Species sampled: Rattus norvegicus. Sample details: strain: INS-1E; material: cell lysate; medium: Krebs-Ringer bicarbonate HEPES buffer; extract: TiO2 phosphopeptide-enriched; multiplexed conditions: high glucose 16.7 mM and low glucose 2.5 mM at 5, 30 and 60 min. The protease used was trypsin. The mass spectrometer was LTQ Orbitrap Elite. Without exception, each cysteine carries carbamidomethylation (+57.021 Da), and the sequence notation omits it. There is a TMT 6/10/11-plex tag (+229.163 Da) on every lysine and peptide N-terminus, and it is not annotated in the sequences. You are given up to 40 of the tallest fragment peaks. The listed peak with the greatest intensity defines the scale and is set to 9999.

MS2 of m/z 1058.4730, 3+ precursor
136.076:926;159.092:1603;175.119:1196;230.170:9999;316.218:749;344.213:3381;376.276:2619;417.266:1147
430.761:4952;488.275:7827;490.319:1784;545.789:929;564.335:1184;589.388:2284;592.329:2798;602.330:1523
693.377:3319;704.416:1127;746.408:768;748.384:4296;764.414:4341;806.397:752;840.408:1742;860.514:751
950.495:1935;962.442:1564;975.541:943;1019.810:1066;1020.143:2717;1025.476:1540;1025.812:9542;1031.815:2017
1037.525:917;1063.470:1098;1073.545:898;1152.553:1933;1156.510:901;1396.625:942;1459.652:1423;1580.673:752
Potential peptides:
1. NTFTAWSDEDS[+79.9663]DYEIDDRDVNK, secure
Mods: phosphorylation on S11
Calculated monoisotopic mass: 3172.3916 Da
Precursor error: +1.8 ppm
Explained intensity: 88%
Cleavages seen: 17 of 21
Observed mass: 3172.397 Da
Peak identities:
* 136.08 = immonium Y
* 159.09 = immonium W
* 230.17 = intact tag
* 316.22 = a1
* 344.21 = b1
* 376.28 = y1
* 417.27 = a2
* 430.76 = y5++
* 488.28 = y6++
* 490.32 = y2
* 545.79 = y7++
* 564.34 = a3
* 589.39 = y3
* 592.33 = b3
* 602.33 = y8++
* 693.38 = b4
* 704.42 = y4
* 746.41 = b5-H2O
* 748.38 = y10++
* 764.41 = b5
* 840.41 = y12-H3PO4++
* 860.51 = y5
* 950.50 = b6
* 962.44 = y14-H3PO4++
* 975.54 = y6
* 1025.81 = prec-H3PO4+++
* 1037.53 = b7
* 1063.47 = y16-H3PO4++
* 1073.55 = y7-NH3
* 1152.55 = b8
* 1156.51 = y17-H3PO4++
* 1396.63 = b10
* 1580.67 = b12-H3PO4